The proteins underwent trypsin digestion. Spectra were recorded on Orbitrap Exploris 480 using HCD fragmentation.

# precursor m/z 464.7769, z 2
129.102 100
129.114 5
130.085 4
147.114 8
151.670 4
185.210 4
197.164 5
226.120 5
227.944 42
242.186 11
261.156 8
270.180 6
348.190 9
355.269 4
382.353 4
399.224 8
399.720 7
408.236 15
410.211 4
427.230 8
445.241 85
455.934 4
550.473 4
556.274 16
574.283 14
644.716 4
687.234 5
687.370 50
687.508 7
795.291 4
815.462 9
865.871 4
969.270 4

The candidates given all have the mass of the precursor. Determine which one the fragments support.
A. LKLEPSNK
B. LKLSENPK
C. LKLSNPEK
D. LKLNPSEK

(A)

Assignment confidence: 0.99
Interpreted peaks: y1 147.114, y2 261.156, y3 348.190, y4 445.241, y5 574.283, y6 687.370, y7 815.462, y7^2 408.236, b2 242.186, b3 355.269, y1-18 129.102, y1-17 130.085, y4-18 427.230, y5-18 556.274, y7-17^2 399.720